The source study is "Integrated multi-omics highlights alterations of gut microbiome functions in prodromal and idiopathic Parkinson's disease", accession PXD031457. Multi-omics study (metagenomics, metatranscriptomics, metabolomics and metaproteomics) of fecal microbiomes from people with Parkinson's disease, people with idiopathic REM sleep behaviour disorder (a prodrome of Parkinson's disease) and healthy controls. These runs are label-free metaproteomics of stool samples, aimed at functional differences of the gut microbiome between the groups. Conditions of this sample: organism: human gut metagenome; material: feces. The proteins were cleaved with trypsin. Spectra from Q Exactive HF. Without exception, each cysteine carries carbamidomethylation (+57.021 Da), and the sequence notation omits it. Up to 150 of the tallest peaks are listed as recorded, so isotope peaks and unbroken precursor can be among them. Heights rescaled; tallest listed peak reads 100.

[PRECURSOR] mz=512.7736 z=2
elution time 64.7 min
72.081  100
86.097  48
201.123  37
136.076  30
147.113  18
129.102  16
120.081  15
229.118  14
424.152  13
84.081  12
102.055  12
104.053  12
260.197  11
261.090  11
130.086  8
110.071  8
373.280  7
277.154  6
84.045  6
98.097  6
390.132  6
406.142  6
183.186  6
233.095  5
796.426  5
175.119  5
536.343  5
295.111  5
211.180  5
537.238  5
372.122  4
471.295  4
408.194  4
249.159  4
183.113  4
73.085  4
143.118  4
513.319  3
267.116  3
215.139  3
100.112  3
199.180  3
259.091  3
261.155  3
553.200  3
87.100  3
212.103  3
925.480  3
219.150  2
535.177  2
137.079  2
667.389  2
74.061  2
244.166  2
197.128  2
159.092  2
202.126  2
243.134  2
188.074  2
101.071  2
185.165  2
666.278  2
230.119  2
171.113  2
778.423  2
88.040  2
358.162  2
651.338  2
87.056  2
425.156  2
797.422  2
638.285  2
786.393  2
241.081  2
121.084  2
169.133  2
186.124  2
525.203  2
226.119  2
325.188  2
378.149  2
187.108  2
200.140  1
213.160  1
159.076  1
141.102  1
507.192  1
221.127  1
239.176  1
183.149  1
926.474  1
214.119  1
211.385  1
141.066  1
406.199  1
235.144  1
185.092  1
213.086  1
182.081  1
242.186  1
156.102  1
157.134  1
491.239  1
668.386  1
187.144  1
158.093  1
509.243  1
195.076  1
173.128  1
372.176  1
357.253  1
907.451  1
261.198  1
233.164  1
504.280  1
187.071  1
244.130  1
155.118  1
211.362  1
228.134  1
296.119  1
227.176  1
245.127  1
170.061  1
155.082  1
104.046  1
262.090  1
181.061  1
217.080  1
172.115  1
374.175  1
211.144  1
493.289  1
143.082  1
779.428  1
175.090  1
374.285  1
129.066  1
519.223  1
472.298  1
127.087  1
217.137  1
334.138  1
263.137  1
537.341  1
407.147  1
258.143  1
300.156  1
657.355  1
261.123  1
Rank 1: VEEMYLIK [confident, 99%]
Modified residues: none
Formula: C47H77N9O14S
Calculated mass: 1023.5311 Da
Precursor mass error: +1.5 ppm
Bond coverage: 6 of 7
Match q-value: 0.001
Stretches of unproven order: V1-E2
What each peak is: y1 (147.113) | y2 (260.197) | y3 (373.280) | y4 (536.343) | y5 (667.389) | y6 (796.426) | b2 (229.118) | b3 (358.162) | y1-H2O (129.102) | y1-NH3 (130.086) | y2-H2O (242.186) | y6-H2O (778.423) | y7-H2O (907.451) | a2 (201.123) | internal-LI-CO (199.180) | internal-LI (227.176) | internal-EM-CO (233.095) | internal-EE-H2O (241.081) | internal-YL-CO (249.159) | internal-EE (259.091) | internal-EM (261.090) | internal-MY-CO (267.116) | internal-YL (277.154) | internal-MY (295.111) | internal-EEM-H2O (372.122) | internal-EEM (390.132) | internal-EMY-H2O (406.142) | internal-MYL (408.194) | internal-EMY (424.152) | internal-EMYL (537.238) | imm(V) (72.081) | imm(E-H2O) (84.045) | imm(K-NH3) (84.081) | imm(L/I) (86.097) | imm(E) (102.055) | imm(M) (104.053) | imm(Y) (136.076) | imm(V) isotope (73.085) | imm(L/I) isotope (87.100) | imm(Y) isotope (137.079) | a2 isotope (202.126) | b2 isotope (230.119) | y3 isotope (374.285) | internal-EMY-H2O isotope (407.147) | internal-EMY isotope (425.156) | y4 isotope (537.341) | y5 isotope (668.386) | y6-H2O isotope (779.428)